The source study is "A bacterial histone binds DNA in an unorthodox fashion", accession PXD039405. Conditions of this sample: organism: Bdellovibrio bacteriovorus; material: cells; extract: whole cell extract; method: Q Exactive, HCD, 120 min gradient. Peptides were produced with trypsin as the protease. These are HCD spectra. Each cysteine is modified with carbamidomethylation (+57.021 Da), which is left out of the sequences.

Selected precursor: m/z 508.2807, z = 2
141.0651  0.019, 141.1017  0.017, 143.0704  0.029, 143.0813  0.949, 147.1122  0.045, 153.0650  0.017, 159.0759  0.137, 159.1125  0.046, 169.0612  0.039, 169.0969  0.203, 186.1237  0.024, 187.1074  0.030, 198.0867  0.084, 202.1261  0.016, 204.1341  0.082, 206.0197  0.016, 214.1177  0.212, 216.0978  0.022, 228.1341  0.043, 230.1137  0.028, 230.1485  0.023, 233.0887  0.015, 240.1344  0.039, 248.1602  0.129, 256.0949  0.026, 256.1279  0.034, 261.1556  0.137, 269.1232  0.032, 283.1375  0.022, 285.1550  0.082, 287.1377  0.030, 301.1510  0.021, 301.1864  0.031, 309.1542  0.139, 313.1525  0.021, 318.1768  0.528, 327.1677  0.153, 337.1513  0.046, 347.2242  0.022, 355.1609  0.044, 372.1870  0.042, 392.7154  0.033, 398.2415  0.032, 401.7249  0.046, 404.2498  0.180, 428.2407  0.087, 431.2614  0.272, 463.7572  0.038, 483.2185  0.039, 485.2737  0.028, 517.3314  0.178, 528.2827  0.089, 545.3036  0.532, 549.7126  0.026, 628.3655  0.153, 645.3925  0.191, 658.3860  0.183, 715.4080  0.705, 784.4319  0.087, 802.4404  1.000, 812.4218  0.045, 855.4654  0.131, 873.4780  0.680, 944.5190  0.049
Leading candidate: AAASGLNLGGGK, probability 99%
Precursor mass error: +1.0 ppm; Share of listed intensity explained: 77%; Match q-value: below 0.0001; Stretches of unproven order: none
Assignments: 141.07: internal-AS-18; 143.08: b2; 147.11: y1; 159.08: internal-AS; 186.12: a3; 187.11: y2-17; 198.09: internal-ASG-18; 204.13: y2; 214.12: b3; 216.10: internal-ASG; 228.13: internal-LN; 230.11: internal-AAS; 261.16: y3; 283.14: b4-18; 285.16: internal-GLN; 301.15: b4; 318.18: y4; 372.19: internal-SGLN; 392.72: y9-18^2; 398.24: internal-GLNL; 401.72: y9^2; 428.24: y10-18^2; 431.26: y5; 463.76: y11-18^2; 528.28: y6-17; 545.30: y6; 658.39: y7; 715.41: y8; 784.43: y9-18; 802.44: y9; 812.42: b10; 855.47: y10-18; 873.48: y10; 944.52: y11